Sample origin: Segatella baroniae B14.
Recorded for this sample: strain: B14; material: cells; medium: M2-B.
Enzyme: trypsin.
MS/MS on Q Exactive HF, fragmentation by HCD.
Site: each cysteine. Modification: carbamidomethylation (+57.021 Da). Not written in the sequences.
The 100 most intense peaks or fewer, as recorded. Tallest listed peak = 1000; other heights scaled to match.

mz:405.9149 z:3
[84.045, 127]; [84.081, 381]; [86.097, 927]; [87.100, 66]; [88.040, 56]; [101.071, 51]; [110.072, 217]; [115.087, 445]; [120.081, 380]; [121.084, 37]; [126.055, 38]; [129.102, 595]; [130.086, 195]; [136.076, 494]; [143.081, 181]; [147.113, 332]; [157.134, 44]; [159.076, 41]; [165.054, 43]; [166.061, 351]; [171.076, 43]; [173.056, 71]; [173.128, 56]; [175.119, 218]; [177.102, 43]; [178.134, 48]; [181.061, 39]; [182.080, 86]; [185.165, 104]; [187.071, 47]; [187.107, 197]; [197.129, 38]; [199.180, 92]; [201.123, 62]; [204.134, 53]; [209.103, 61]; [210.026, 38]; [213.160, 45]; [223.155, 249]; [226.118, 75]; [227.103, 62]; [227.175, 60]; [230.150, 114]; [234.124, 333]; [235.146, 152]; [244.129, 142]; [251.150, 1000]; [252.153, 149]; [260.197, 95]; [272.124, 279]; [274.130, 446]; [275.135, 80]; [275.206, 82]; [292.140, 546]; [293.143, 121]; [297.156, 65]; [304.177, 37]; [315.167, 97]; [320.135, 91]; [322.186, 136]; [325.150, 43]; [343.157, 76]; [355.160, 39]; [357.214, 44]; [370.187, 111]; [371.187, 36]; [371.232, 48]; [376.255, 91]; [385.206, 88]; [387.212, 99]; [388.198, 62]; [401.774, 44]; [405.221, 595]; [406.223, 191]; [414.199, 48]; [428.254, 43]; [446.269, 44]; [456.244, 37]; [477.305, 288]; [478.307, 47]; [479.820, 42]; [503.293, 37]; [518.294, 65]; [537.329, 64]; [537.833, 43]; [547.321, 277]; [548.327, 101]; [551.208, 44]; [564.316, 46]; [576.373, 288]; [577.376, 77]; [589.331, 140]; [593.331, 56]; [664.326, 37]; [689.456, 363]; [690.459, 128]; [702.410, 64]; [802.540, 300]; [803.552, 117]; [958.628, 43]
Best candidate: AAN(+0.98)GVILVTTKK
Confidence in the match: 99%
Modifications: deamidation on N3 | Error: -0.5 ppm | Intensity explained: 37% | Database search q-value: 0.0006 | Protein: TonB-dependent receptor, plug (PBR_1734, D8DW13) | Organism: Segatella baroniae | Stretches of unproven order: G4-V5
Annotation:
immonium K-NH3	84.08
immonium L/I	86.10
immonium L/I+i	87.10
a2	115.09
y1-H2O	129.10
y1-NH3	130.09
b2	143.08
y1	147.11
y4-H2O²⁺	230.15
internal N(+0.98)GV	272.12
y2	275.21
y3	376.26
internal N(+0.98)GVI	385.21
y7²⁺	401.77
b5	414.20
y4	477.31
y4+i	478.31
y9²⁺	479.82
y10²⁺	537.33
y10²⁺+i	537.83
y5	576.37
y5+i	577.38
y6	689.46
y6+i	690.46
y7	802.54
y9	958.63